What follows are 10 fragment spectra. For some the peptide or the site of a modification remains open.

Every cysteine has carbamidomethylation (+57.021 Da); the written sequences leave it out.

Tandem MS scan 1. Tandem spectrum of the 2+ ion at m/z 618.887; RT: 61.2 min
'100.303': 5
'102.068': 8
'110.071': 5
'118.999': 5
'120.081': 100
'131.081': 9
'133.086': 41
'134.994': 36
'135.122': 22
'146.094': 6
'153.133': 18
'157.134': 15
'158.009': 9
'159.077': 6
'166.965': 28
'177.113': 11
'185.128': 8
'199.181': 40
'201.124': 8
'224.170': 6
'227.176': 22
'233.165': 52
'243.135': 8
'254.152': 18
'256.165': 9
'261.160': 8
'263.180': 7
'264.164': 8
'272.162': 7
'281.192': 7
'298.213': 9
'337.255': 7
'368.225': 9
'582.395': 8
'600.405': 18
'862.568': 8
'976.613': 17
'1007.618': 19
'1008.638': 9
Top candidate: FLNGLEILLAK(+6.02) [fair, 80%]
Peak identities:
- Imm-F, 120.081
- y1-H2O+, 135.122
- y1+, 153.133
- y2+, 224.170
- a2+, 233.165
- b2+, 261.160
- int(LLA), 298.213
- y3+, 337.255
- y8+, 862.568
- y9+, 976.613

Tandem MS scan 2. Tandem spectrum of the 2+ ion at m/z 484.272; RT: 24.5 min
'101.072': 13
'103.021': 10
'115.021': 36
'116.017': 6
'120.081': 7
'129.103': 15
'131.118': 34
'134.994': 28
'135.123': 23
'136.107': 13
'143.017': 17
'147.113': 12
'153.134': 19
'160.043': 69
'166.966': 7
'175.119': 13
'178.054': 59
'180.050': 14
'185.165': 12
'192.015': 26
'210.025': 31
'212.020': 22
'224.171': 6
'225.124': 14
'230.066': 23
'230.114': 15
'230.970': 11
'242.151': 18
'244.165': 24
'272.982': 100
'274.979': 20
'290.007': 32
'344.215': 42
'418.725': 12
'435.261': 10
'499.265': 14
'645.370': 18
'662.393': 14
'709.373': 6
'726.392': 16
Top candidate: LQQVM(+15.99)QAK(+6.02) [fair, 75%]
Peak identities:
- Imm-Q, 101.072
- y1-H2O+, 135.123
- y1-NH3+, 136.107
- y1+, 153.134
- y2+, 224.171
- b2-NH3+, 225.124
- b2+, 242.151
- y4+, 499.265
- y6-CH4SO+, 662.393
- y6-NH3+, 709.373
- y6+, 726.392

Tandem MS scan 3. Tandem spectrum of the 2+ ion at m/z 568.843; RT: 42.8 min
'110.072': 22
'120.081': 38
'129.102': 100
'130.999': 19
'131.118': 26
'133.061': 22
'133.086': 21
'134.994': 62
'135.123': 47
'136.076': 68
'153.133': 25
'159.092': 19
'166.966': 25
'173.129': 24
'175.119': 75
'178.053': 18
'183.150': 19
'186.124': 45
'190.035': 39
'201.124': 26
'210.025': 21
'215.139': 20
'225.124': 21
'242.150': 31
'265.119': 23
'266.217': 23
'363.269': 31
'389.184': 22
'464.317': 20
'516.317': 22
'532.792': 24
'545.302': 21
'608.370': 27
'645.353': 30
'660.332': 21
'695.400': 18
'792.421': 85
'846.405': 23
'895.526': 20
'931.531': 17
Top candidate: LQQGFVTPLK(+6.02) [firm, 99%]
Bond coverage: 5 of 9
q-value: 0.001
Source protein: Targeting protein for Xklp2 (Tpx2, A2APB8)
Order not fixed by the main ion series: L1-Q2, Q3-V6
Peak identities:
- Imm-F, 120.081
- y1-H2O+, 135.123
- y1+, 153.133
- b2-NH3+, 225.124
- b2+, 242.150
- y2+, 266.217
- y3+, 363.269
- y4+, 464.317
- y8+, 895.526

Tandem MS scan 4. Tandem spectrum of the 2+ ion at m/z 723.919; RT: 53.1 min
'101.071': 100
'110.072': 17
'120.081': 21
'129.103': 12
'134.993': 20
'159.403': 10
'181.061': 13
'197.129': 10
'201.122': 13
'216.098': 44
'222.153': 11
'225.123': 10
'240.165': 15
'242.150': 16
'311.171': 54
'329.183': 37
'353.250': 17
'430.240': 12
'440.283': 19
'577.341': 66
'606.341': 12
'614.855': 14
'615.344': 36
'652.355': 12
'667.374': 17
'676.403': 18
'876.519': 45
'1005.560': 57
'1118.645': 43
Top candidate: ISQLESLVHSLSK(+6.02) [firm, 99%]
Bond coverage: 10 of 12
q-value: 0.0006
Source protein: Midasin (Mdn1, A2ANY6)
Order not fixed by the main ion series: S6-L7, S12-K13
Peak identities:
- Imm-Q, 101.071
- Imm-H, 110.072
- b2+, 201.122
- int(SQ), 216.098
- y2-H2O+, 222.153
- y2+, 240.165
- int(QL), 242.150
- b3-H2O+, 311.171
- b3+, 329.183
- y3+, 353.250
- y4+, 440.283
- y5+, 577.341
- y11-H2O++, 614.855
- y11-NH3++, 615.344
- y12++, 667.374
- y6+, 676.403
- y8+, 876.519
- y9+, 1005.560
- y10+, 1118.645

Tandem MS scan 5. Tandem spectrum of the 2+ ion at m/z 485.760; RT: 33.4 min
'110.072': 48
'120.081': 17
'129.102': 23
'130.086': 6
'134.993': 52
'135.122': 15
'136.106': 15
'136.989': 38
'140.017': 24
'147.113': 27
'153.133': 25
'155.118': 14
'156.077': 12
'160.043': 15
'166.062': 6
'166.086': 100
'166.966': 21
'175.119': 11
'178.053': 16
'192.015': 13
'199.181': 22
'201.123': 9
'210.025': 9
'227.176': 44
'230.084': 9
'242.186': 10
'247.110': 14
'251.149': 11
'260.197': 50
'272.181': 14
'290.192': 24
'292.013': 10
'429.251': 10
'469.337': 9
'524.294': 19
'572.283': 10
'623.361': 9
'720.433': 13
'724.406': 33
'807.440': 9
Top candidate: VM(+15.99)TVSFHK(+6.02) [firm, 99%]
Bond coverage: 5 of 7
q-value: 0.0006
Order not fixed by the main ion series: V1-M2, S5-F6
Peak identities:
- Imm-H, 110.072
- Imm-F, 120.081
- y1-H2O+, 135.122
- y1-NH3+, 136.106
- y1+, 153.133
- b2+, 247.110
- y2-H2O+, 272.181
- y2+, 290.192
- y4+, 524.294
- y5+, 623.361
- y6+, 724.406
- y7-CH4SO+, 807.440

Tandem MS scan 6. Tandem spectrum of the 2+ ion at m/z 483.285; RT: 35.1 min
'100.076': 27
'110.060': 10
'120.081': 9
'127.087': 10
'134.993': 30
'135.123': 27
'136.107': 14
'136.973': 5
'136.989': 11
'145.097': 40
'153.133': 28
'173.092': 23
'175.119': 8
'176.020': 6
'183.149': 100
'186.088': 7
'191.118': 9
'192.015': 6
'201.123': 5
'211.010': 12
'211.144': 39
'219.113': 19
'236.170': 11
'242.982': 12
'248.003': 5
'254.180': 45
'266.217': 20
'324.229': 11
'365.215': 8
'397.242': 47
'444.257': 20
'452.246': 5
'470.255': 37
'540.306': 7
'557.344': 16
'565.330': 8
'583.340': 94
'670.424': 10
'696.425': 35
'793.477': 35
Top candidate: ATPILSETK(+6.02) [firm, 99%]
Bond coverage: 5 of 8
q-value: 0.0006
Source protein: DNA mismatch repair protein Msh6 (Msh6, P54276)
Order not fixed by the main ion series: A1-T2, S6-E7
Peak identities:
- y1-H2O+, 135.123
- y1-NH3+, 136.107
- a2+, 145.097
- y1+, 153.133
- b2+, 173.092
- int(PI-CO), 183.149
- int(LS), 201.123
- int(PI), 211.144
- y2-H2O+, 236.170
- y2+, 254.180
- int(PIL), 324.229
- b4-H2O+, 365.215
- y7++, 397.242
- y4-H2O+, 452.246
- y4+, 470.255
- int(PILSE), 540.306
- b6-H2O+, 565.330
- y6+, 696.425
- y7+, 793.477

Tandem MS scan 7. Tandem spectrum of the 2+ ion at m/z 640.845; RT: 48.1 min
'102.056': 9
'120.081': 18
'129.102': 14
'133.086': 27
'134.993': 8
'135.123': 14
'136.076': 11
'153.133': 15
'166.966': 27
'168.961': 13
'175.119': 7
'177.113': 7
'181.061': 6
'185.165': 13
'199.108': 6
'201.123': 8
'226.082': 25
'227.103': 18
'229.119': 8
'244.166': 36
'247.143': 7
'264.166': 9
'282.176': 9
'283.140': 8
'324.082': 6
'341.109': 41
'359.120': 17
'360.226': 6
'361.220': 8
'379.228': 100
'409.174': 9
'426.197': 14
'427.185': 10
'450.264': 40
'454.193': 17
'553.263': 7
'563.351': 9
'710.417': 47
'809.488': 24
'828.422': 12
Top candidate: ENDLVFLAPEK(+6.02) [firm, 99%]
Bond coverage: 8 of 10
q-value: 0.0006
Source protein: Probable helicase senataxin (Setx, A2AKX3)
Order not fixed by the main ion series: E1-D3
Peak identities:
- a1+, 102.056
- Imm-F, 120.081
- y1-H2O+, 135.123
- y1+, 153.133
- int(PE-CO), 199.108
- int(DL-CO), 201.123
- b2-H2O+, 226.082
- int(PE), 227.103
- int(DL), 229.119
- int(VF), 247.143
- y2-H2O+, 264.166
- y2+, 282.176
- b3-H2O+, 341.109
- b3+, 359.120
- int(LVF), 360.226
- y3-H2O+, 361.220
- y3+, 379.228
- y4+, 450.264
- b4-H2O+, 454.193
- b5-H2O+, 553.263
- y5+, 563.351
- y6+, 710.417
- y7+, 809.488

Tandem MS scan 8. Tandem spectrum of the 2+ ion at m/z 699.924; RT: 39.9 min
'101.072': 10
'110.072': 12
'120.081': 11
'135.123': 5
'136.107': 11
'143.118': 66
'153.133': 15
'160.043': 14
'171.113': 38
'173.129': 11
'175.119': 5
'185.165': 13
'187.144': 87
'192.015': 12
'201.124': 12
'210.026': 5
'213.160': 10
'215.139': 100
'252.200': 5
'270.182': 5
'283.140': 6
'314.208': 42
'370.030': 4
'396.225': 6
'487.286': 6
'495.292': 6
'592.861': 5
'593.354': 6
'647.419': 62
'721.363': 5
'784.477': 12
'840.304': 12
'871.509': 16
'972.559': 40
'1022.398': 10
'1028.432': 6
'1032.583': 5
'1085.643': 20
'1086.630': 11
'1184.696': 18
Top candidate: TIVITSHPGQIVK(+6.02) [firm, 99%]
Bond coverage: 8 of 12
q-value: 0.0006
Source protein: DnaJ homolog subfamily A member 1 (Dnaja1, P63037)
Order not fixed by the main ion series: T1-I2, P8-I11
Peak identities:
- Imm-Q, 101.072
- Imm-H, 110.072
- y1-H2O+, 135.123
- y1-NH3+, 136.107
- y1+, 153.133
- int(IV-CO), 185.165
- a2+, 187.144
- int(IV), 213.160
- b2+, 215.139
- y2+, 252.200
- int(PGQ), 283.140
- b3+, 314.208
- int(PGQI), 396.225
- int(PGQIV), 495.292
- y11++, 592.861
- y6+, 647.419
- y7+, 784.477
- y8+, 871.509
- y9+, 972.559
- y10+, 1085.643

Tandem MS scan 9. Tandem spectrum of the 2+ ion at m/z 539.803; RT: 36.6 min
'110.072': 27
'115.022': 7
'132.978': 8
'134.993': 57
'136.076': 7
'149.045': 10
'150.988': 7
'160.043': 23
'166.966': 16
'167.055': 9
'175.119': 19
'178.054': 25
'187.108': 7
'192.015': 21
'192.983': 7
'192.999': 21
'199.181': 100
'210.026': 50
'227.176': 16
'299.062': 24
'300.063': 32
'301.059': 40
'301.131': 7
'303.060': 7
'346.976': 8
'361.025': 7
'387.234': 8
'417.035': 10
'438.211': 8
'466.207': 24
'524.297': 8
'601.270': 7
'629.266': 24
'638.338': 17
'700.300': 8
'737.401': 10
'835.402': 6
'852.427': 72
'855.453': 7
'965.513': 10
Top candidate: LIDVNHYAK(+6.02) [firm, 99%]
Bond coverage: 6 of 8
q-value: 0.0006
Source protein: Spectrin alpha chain, non-erythrocytic 1 (Sptan1, P16546)
Order not fixed by the main ion series: Y7-K9
Peak identities:
- Imm-H, 110.072
- Imm-Y, 136.076
- a2+, 199.181
- b2+, 227.176
- y3+, 387.234
- int(DVNH), 466.207
- y4+, 524.297
- y5+, 638.338
- y6+, 737.401
- y7-NH3+, 835.402
- y7+, 852.427
- y8+, 965.513

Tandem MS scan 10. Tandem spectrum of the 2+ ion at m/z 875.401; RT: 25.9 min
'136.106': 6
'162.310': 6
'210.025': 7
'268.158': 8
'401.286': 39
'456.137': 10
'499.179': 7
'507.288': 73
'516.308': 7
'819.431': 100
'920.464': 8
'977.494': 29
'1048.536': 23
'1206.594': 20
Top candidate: ADGDNAGTAGTPGGTPAADK(+6.02) [good, 90%]
Bond coverage: 7 of 19
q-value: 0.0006
Source protein: SWI/SNF-related matrix-associated actin-dependent regulator of chromatin subfamily D member 2 (Smarcd2, Q99JR8)
Order not fixed by the main ion series: A1-A6, G7-T8, P12-T15, P16-A18, D19-K20
Peak identities:
- y1-NH3+, 136.106
- y2+, 268.158
- b5-NH3+, 456.137
- y5+, 507.288
- y9+, 819.431
- y10+, 920.464
- y11+, 977.494
- y12+, 1048.536
- y14+, 1206.594

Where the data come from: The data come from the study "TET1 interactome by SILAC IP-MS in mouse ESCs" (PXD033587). The material is from Mus musculus. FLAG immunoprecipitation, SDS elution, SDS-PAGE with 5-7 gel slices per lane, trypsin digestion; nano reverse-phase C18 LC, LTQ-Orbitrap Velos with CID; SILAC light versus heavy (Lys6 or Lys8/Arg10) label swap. Enzymatic digestion was performed using trypsin. The measurements used LTQ Orbitrap Velos as the mass spectrometer and HCD for fragmentation.